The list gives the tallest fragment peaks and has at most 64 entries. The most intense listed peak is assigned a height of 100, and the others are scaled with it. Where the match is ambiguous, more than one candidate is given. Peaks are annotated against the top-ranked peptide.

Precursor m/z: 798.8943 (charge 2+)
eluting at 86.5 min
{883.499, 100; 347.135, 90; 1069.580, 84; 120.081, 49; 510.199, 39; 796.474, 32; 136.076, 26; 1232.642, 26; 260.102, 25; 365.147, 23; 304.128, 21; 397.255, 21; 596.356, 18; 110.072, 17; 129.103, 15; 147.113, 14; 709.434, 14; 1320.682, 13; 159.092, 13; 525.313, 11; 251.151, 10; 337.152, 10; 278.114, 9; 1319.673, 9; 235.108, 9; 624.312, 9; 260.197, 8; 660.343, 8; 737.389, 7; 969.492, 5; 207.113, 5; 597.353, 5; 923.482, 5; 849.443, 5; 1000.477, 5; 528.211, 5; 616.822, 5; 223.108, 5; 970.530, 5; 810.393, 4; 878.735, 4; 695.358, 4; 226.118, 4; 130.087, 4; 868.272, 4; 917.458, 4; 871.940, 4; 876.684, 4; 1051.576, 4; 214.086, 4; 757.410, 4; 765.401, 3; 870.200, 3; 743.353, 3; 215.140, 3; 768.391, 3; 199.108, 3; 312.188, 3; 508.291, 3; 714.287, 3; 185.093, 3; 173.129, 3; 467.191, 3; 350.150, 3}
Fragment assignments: 147.113 -> y1 | 260.197 -> y2 | 397.255 -> y3 | 525.313 -> y4 | 596.356 -> y5 | 709.434 -> y6 | 796.474 -> y7 | 883.499 -> y8 | 1069.580 -> y9 | 1232.642 -> y10 | 616.822 -> y10^2 | 1319.673 -> y11 | 660.343 -> y11^2 | 278.114 -> b2 | 365.147 -> b3 | 528.211 -> b4 | 714.287 -> b5 | 129.103 -> y1-H2O | 130.087 -> y1-NH3 | 508.291 -> y4-NH3 | 1051.576 -> y9-H2O | 260.102 -> b2-H2O | 347.135 -> b3-H2O | 510.199 -> b4-H2O | 337.152 -> a3 | 207.113 -> internal FS-CO | 235.108 -> internal FS | 251.151 -> internal HL | 350.150 -> internal YW | 110.072 -> immonium H | 120.081 -> immonium F | 136.076 -> immonium Y | 159.092 -> immonium W | 1320.682 -> y11 M+1
Proposed peptide: (carb)-SFSYWSSLAQHLK, confident
PTMs: carbamylation on the N-terminus
Formula: C74H105N19O21
Calculated mass: 1595.7732 Da
Bond coverage: 11 of 12
Protein: Zinc finger protein 184 (ZNF184, Q99676)
Residues whose order the peaks leave open: S1-F2

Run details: The sample under study is from Homo sapiens. Sample details: strain: U2OS; treatment: untreated; time: 0 h; extract: His10-SUMO-2 conjugate purification (denaturing). The digest was prepared with trypsin. The fragmentation method was HCD.